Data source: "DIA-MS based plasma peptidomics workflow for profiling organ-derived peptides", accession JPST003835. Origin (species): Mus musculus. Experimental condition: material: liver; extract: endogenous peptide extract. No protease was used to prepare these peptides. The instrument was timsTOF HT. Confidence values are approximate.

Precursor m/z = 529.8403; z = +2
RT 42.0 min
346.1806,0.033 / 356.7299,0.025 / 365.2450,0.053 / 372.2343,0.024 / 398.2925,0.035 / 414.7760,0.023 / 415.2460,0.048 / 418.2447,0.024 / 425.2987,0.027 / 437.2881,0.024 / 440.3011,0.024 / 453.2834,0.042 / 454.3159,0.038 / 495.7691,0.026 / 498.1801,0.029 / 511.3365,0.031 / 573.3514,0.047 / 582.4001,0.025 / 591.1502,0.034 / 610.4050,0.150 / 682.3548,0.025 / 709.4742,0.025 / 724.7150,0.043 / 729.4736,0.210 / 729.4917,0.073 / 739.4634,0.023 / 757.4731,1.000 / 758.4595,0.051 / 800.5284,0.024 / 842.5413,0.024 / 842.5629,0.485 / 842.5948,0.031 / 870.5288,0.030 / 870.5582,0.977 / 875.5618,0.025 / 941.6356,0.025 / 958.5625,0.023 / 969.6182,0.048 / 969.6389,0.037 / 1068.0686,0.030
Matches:
- ALLRGVFIVA (99%)
PTMs: none | Chemical formula: C51H87N13O11 | Calculated mass: 1057.6648 Da | Protein match: 3-ketoacyl-CoA thiolase, mitochondrial (Acaa2, Q8BWT1) | Location: 2-11 | Protein's organism: Mus musculus | Neutral mass: 1057.666 Da | Order not shown by the fragments: A1-R4
Matched peaks: 757.4731 b7; 870.5582 b8; 842.5629 a8; 729.4736 a7; 610.4050 b6; 969.6182 b9; 454.3159 b4; 511.3365 b5; 941.6356 a9; 437.2881 b4-NH3; 440.3011 internal LLRG; 739.4634 b7-H2O